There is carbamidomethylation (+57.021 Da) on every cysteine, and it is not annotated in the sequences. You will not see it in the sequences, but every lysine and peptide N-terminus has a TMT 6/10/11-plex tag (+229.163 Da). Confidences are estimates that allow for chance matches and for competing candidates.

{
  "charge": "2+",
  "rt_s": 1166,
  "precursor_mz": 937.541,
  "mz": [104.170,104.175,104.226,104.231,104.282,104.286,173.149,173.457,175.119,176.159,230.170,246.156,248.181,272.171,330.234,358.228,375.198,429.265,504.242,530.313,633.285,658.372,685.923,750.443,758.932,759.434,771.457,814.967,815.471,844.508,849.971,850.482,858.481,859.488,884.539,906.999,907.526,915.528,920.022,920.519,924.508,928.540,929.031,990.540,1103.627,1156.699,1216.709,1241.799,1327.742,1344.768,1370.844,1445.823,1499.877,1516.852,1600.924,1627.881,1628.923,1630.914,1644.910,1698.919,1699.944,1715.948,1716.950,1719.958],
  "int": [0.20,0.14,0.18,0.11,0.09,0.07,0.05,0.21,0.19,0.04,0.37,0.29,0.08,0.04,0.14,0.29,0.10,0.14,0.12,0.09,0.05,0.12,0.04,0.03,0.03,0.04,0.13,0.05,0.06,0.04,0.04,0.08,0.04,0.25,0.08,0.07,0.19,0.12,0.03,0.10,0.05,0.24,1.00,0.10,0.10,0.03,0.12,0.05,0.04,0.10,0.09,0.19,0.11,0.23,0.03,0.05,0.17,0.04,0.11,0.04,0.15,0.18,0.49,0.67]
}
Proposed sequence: QATQLLKEEEAR (confident, 99%)
Elemental formula: C75[13C]8H142N20[15N]2O26
Backbone bonds with an ion: 11 of 11
Fragment ions:
mz,ion
175.119,y1+
230.170,intact tag
246.156,y2+
330.234,a1+
358.228,b1+
375.198,y3+
429.265,b2+
504.242,y4+
530.313,b3+
633.285,y5+
658.372,b4+
685.923,b8++
750.443,b9++
758.932,y11++
759.434,y11++ 13C
771.457,b5+
814.967,b10++
815.471,b10++ 13C
850.482,b11++
884.539,b6+
928.540,p-H2O++
929.031,p-NH3++
990.540,y6+
1103.627,y7+
1216.709,y8+
1241.799,b7+
1327.742,y9-NH3+
1344.768,y9+
1370.844,b8+
1445.823,y10+
1499.877,b9+
1516.852,y11+
1600.924,a10+
1628.923,b10+

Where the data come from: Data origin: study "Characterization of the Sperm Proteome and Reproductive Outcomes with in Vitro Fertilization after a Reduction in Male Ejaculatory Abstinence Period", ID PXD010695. Sample origin: Homo sapiens. Digestion enzyme: trypsin. MS instrument: Orbitrap Fusion | fragmentation: HCD.